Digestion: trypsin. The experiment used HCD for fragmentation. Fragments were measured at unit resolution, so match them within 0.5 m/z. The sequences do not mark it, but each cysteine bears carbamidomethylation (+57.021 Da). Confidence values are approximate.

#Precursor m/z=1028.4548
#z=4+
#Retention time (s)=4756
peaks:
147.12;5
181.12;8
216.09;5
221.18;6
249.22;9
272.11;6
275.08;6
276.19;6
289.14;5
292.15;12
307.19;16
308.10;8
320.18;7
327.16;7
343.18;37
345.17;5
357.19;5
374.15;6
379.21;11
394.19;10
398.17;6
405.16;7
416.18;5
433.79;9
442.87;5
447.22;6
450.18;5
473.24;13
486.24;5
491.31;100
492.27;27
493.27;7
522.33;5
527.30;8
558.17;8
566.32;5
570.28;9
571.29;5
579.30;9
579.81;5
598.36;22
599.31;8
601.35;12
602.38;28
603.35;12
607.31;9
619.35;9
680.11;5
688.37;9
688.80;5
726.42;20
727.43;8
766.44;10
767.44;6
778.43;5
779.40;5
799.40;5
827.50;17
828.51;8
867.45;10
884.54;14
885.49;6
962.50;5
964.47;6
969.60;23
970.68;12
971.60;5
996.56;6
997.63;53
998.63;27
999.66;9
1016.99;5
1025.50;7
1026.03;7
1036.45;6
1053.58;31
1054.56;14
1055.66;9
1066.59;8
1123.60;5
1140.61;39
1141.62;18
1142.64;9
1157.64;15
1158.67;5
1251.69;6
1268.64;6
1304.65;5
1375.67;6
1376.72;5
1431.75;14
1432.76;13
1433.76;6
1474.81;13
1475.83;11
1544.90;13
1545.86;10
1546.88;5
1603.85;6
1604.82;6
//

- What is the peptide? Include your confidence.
  RADPSAQTGICM[Oxidation]AVEGDNCVFDGVIYQSGETFQPSCK
Est. probability: 99%

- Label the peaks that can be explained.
  y1 147.12 | y2 307.19 | b3 343.18 | y3 394.19 | b9(2+) 442.87 | y4-H2O 473.24 | y4 491.31 | y4 13C 492.27 | b5 or y9(2+) 527.30 | b11(2+) 579.30 | b6 598.36 | b6 13C 599.31 | y5-H2O 601.35 | y5-NH3 602.38 | y5-NH3 13C 603.35 | y5 619.35 | b13(2+) 688.37 | b7 726.42 | b7 13C 727.43 | y6 766.44 | y6 13C 767.44 | b8 827.50 | b8 13C 828.51 | y7 or b9-NH3 867.45 | b9 884.54 | b9 13C 885.49 | a10 969.60 | y8 996.56 | b10 997.63 | b10 13C 998.63 | b19(2+) 1025.50 | y9 1053.58 | y9 13C 1054.56 | y10-NH3 1123.60 | y10 1140.61 | y10 13C 1141.62 | b11 1157.64 | b11 13C 1158.67 | y11-NH3 1251.69 | y11 1268.64 | b12 1304.65 | b13 1375.67 | b13 13C 1376.72 | y12 1431.75 | y12 13C 1432.76 | b14 1474.81 | b14 13C 1475.83 | y13 1544.90 | y13 13C 1545.86 | b15 1603.85 | b15 13C 1604.82

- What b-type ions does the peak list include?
  b3, b6, b7, b8, b9, b10, b11, b12, b13, b14, b15 and b19.

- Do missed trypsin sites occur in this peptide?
  Missed sites: 1, after R1.